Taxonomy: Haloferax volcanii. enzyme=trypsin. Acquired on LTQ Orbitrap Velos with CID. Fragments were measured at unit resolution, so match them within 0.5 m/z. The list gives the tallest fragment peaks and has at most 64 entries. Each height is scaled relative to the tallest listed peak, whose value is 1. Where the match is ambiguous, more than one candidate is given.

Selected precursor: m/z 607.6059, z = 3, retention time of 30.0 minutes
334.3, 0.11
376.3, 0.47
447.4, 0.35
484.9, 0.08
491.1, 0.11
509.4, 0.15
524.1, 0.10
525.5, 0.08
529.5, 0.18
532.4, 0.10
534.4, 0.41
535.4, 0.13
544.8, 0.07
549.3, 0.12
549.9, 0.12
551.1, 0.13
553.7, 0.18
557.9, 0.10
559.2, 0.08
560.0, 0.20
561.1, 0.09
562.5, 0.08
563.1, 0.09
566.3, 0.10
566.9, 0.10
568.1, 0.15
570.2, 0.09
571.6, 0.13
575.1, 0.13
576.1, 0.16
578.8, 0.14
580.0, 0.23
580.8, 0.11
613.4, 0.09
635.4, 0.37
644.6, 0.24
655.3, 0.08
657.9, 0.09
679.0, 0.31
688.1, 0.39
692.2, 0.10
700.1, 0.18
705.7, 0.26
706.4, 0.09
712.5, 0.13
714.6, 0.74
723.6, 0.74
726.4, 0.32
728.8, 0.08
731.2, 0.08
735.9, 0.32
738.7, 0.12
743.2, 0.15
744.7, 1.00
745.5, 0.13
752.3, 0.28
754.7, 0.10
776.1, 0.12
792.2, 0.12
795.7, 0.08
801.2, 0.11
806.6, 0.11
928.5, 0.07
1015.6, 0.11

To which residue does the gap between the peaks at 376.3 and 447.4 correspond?
The interval measures 71.1 and matches alanine (A), residue mass 71.0.

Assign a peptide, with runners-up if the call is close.
GYLPAHDSSEETSAGSGR
Estimated probability: 0.99
Other candidates: -

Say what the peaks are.
744.7 (y15²⁺), 723.6 (b14²⁺), 714.6 (b14-H2O²⁺), 376.3 (y4), 534.4 (y6 or y11²⁺), 688.1 (b13²⁺), 635.4 (y7), 447.4 (y5), 679.0 (b13-H2O²⁺), 752.3 (b15²⁺), 644.6 (b12²⁺), 529.5 (b10²⁺), 334.3 (b3), 491.1 (y10²⁺), 801.2 (y16²⁺), 754.7 (b7), 525.5 (y11-H2O²⁺), 795.7 (b16²⁺), 928.5 (b9)

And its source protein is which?
Plant-type L-asparaginase (JK351_04110, A0A8T5BZ86), residues 172 to 189.

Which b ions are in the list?
b3, b7, b9, b10, b12, b13, b14, b15 and b16.